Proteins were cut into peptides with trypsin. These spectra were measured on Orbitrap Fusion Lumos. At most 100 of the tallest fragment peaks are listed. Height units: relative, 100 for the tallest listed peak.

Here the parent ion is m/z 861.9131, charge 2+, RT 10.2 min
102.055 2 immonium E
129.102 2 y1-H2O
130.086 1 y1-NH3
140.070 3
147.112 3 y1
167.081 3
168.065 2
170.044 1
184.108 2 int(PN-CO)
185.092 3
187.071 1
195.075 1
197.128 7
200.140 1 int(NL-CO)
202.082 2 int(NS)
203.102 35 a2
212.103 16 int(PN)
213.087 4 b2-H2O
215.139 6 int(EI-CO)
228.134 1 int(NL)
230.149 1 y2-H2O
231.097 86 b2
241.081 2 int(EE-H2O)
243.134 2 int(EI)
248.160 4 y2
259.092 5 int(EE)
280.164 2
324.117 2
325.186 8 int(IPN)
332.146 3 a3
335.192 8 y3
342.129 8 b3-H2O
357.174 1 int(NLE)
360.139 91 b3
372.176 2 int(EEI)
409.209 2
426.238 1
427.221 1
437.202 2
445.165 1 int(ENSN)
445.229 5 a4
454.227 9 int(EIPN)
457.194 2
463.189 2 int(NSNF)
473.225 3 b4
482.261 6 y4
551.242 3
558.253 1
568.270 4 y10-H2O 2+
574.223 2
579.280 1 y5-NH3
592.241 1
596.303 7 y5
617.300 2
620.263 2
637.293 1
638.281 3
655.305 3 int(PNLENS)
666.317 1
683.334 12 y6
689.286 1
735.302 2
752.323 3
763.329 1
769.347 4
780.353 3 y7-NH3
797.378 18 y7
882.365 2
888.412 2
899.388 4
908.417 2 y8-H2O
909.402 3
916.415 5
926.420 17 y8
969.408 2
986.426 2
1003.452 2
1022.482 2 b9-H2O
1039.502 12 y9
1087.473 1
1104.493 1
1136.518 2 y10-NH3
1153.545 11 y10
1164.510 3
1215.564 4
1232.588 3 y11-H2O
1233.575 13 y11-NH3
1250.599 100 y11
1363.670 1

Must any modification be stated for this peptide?
None.

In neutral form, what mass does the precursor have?
Using (m/z − 1.00728) × 2, the mass is 1721.812 Da.

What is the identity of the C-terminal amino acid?
Lysine, i.e. K.

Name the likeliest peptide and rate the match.
TEEIPNLENSNFSTK
How sure: near certain
Other contenders: none found

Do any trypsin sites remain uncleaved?
None present.

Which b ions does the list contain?
b2, b3 and b4.